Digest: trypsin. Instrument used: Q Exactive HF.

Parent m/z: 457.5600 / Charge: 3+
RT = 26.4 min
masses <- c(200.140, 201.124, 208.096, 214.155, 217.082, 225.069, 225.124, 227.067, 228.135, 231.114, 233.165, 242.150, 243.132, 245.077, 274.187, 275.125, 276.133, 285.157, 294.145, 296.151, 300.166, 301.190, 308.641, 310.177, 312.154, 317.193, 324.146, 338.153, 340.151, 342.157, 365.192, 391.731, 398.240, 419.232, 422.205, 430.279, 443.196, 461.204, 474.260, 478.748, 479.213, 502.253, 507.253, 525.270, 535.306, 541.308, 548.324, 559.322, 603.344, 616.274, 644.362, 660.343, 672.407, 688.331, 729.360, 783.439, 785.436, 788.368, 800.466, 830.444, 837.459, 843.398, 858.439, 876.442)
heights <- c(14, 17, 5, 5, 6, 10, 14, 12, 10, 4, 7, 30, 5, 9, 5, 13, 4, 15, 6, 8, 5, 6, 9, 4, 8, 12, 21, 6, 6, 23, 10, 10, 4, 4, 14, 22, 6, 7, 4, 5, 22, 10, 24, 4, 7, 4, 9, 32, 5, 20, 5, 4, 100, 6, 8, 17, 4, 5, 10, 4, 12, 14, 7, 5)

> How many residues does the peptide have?
Residues: 11.

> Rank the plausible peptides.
{"EDIGINLHHWH": 0.99}

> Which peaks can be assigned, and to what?
507.253 y8++ | 342.157 y2 | 479.213 y3 | 324.146 y2-H2O | 616.274 y4 | 285.157 internal GIN | 422.205 y6++ | 843.398 y6 | 227.067 b2-H2O | 502.253 internal NLHH | 365.192 internal NLH | 245.077 b2 | 308.641 y4++ | 729.360 y5 | 461.204 y3-H2O | 340.151 b3-H2O | 217.082 a2 | 478.748 y7++ | 398.240 internal IGIN

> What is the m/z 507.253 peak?
At m/z 507.253 the ion is y8++, which denotes the last 8 residues (GINLHHWH), charge 2+.

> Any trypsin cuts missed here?
Count: 0.

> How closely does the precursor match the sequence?
Calc. m/z 457.5582, error +4.0 ppm.

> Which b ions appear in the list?
b2.